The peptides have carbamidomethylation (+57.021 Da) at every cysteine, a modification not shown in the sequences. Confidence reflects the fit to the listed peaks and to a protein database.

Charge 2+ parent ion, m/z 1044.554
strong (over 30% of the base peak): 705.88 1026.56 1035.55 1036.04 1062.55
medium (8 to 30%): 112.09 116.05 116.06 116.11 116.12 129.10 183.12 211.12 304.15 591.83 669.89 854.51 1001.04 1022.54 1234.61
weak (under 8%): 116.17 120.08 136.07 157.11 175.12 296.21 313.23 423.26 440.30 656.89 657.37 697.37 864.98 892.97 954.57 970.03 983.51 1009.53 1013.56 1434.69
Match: RAIVTLAEGDRIDIFGGPTS - good
Modifications: none; Molecular formula: C91H150N26O30; Calculated mass: 2087.1011 Da; Share of listed intensity explained: 64%; Backbone bonds with an ion: 7 of 19; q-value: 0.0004; From protein: Large ribosomal subunit protein uL23 (rplW, Q9L0D8); Precursor neutral mass: 2087.093 Da; Order not shown by the fragments: R1-V4, T5-L6, A7-E8, G9-D10, I12-D13, I14-G17, P18-S20
Peak assignments: 112.09 is imm(R-17) | 120.08 is imm(F) | 211.12 is b2-17 | 304.15 is y3 | 313.23 is a3 | 423.26 is b4-17 | 440.30 is b4 | 591.83 is b11^2 | 697.37 is b13-17^2 | 705.88 is b13^2 | 854.51 is b8 | 892.97 is b17^2 | 983.51 is b19-17^2 | 1009.53 is b10-17 | 1026.56 is b10 | 1035.55 is parent-18^2 | 1036.04 is parent-17^2 | 1062.55 is y10 | 1234.61 is y12 | 1434.69 is y14

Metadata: Species: Streptomyces coelicolor A3(2). Sample conditions: strain: A3(2); material: 70S ribosome fraction; genotype: wblC deletion mutant; treatment: tetracycline; dose: 0.25 µg/ml; time: 2 h. Enzyme: trypsin. Tandem mass spectra were obtained on Q Exactive by means of HCD fragmentation.